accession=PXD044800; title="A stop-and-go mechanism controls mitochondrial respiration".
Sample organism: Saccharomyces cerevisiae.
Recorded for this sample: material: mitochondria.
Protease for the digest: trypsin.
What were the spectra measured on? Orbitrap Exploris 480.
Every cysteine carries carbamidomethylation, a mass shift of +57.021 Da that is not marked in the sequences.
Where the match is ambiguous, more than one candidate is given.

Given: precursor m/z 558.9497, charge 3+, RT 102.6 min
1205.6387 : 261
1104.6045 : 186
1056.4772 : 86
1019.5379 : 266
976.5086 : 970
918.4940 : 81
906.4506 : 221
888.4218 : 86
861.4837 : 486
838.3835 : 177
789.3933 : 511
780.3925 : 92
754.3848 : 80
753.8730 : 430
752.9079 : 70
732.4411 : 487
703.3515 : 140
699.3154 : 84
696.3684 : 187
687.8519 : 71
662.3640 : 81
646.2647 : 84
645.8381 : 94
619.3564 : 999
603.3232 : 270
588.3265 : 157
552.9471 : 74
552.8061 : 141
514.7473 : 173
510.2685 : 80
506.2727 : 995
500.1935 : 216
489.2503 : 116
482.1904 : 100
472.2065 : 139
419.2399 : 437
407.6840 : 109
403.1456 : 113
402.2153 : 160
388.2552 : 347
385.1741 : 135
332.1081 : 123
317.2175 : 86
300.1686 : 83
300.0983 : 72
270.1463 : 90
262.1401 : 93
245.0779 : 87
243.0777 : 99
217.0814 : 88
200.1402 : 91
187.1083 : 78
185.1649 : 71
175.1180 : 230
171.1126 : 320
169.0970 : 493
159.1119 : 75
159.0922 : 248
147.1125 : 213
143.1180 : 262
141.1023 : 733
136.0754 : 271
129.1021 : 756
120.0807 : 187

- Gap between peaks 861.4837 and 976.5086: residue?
  The difference is 115.0249, which corresponds to aspartate (D), residue mass 115.0269.

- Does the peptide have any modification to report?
  No, none to report.

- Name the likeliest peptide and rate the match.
  1. PATDDAKDELLSPFR (0.99)

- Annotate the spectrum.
  y1 +R (175.1180), y3 +PF (419.2399), y4 +S (506.2727), y5 +L (619.3564), y6 +L (732.4411), y7 +E (861.4837), y8 +D (976.5086), y9 +K (1104.6045), y9++ (552.8061), y10++ +A (588.3265), y11++ +D (645.8381), y12++ +D (703.3515), y13++ +T (753.8730), y14++ +A (789.3933), b2 +PA (169.0970), b3 +T (270.1463), b4 +D (385.1741), b5 +D (500.1935), b8++ +AKD (407.6840), b9++ +E (472.2065), b10 +L (1056.4772), y3-NH3 (402.2153), y4-NH3 (489.2503), y14-H2O++ (780.3925), b5-H2O (482.1904), a2 (141.1023), precursor-H2O+++ (552.9471), internal AK (200.1402), internal TD (217.0814), internal DE (245.0779), internal TDD (332.1081), internal ATDD (403.1456), immonium F (120.0807)

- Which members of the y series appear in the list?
  y1, y3, y4, y5, y6, y7, y8, y9, y10, y11, y12, y13 and y14.